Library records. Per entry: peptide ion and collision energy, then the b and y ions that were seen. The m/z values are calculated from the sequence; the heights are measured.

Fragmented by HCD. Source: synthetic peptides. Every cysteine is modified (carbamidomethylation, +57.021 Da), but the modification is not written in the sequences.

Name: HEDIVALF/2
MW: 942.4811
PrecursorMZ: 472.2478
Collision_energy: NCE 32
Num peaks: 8
166.086 829 y1
267.109 210 b2
279.170 150 y2
382.136 300 b3
495.220 559 b4
594.288 569 b5
665.325 999 b6
778.409 70 b7

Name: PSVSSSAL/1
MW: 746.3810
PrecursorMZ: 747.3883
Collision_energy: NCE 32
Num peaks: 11
132.102 52 y1
185.092 999 b2
203.139 130 y2
284.160 843 b3
290.171 117 y3
371.193 895 b4
458.225 221 b5
464.235 156 y5
545.257 182 b6
563.304 91 y6
616.294 221 b7

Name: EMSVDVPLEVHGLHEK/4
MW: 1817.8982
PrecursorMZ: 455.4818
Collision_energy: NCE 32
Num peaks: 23
147.113 90 y1
261.090 110 b2
276.155 100 y2
348.122 60 b3
360.693 140 y6++
386.880 649 y10+++
410.227 120 y7++
413.214 140 y3
447.191 30 b4
458.245 20 y12+++
474.749 160 y8++
526.298 40 y4
531.291 410 y9++
562.218 220 b5
579.817 999 y10++
583.320 300 y5
629.351 20 y11++
686.865 10 y12++
720.379 260 y6
819.447 140 y7
948.490 170 y8
1061.574 60 y9
1158.627 20 y10

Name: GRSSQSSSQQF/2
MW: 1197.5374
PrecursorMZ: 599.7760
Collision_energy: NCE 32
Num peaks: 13
166.086 250 y1
214.130 70 b2
294.145 230 y2
388.194 70 b4
389.178 50 b8++
453.207 80 b9++
516.253 420 b5
517.237 180 b10++
603.284 400 b6
690.317 559 b7
777.349 529 b8
905.407 999 b9
1033.466 130 b10

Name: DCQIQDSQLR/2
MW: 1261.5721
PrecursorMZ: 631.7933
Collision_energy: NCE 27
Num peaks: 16
175.119 100 y1
276.065 460 b2
288.203 90 y2
373.693 20 y6++
404.123 649 b3
416.262 60 y3
494.265 50 y8++
503.294 240 y4
517.208 210 b4
574.280 50 y9++
618.321 430 y5
645.266 20 b5
746.379 999 y6
760.293 10 b6
859.463 509 y7
987.522 270 y8

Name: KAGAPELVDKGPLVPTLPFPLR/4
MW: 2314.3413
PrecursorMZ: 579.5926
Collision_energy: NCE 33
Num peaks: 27
175.119 100 y1
193.132 10 y3++
200.139 20 b2
257.161 10 b3
288.203 20 y2
315.192 500 y5++
328.198 190 b4
371.734 50 y6++
385.256 370 y3
425.251 10 b5
470.784 140 y8++
525.303 10 b16+++
532.324 110 y4
533.798 40 b11++
554.293 70 b6
629.377 999 y5
638.867 140 b13++
667.377 80 b7
688.401 300 b14++
742.461 60 y6
766.446 90 b8
787.451 80 b16++
843.509 40 y7
843.993 30 b17++
881.473 30 b9
940.561 70 y8
1009.568 10 b10

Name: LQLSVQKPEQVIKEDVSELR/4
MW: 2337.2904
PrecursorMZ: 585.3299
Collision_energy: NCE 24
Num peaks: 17
242.150 300 b2
288.203 30 y2
355.234 50 b3
504.278 10 y4
514.611 30 y13+++
557.309 40 y14+++
594.335 30 y10++
599.995 30 y15+++
603.346 10 y5
633.018 60 y16+++
662.029 330 y17+++
699.723 999 y18+++
742.409 80 y19+++
771.412 80 y13++
835.460 10 y14++
847.416 20 y7
899.489 10 y15++

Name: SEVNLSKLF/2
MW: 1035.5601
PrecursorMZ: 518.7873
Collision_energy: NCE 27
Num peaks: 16
166.086 290 y1
217.082 999 b2
279.170 110 y2
316.150 160 b3
379.706 20 b7++
407.265 100 y3
410.750 140 y7++
430.193 90 b4
494.297 360 y4
543.277 110 b5
607.381 240 y5
630.309 50 b6
721.424 569 y6
758.404 70 b7
820.493 440 y7
871.488 200 b8

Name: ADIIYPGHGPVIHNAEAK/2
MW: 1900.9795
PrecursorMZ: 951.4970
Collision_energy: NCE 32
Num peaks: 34
147.113 40 y1
187.071 20 b2
218.150 110 y2
300.155 999 b3
347.193 50 y3
413.239 420 b4
418.230 60 y4
532.273 120 y5
576.303 50 b5
586.812 130 y11++
615.323 60 y12++
663.849 609 y13++
669.331 210 y6
685.864 20 b13++
742.886 30 b14++
745.381 300 y14++
778.404 30 b15++
782.416 90 y7
801.923 30 y15++
842.926 40 b16++
858.465 70 y16++
867.436 60 b8
878.444 20 b17++
924.457 30 b9
978.537 170 y9
1035.558 440 y10
1120.579 30 b11
1172.617 130 y11
1229.639 160 y12
1233.663 60 b12
1326.691 999 y13
1370.722 30 b13
1484.765 20 b14
1489.755 170 y14

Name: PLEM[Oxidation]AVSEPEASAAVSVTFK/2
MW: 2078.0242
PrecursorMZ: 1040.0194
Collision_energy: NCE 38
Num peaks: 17
147.113 659 y1
211.144 882 b2
294.181 723 y2
340.187 988 b3
395.229 659 y3
487.222 924 b4
558.259 999 b5
581.329 808 y5
657.328 478 b6
680.398 308 y6
744.360 74 b7
751.435 393 y7
873.402 351 b8
909.504 128 y9
980.541 128 y10
1206.636 648 y12
1422.711 96 y14

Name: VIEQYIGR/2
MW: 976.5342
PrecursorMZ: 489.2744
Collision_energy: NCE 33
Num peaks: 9
175.119 80 y1
213.160 190 b2
232.140 170 y2
342.202 20 b3
345.224 110 y3
508.288 240 y4
636.346 310 y5
765.389 999 y6
878.473 130 y7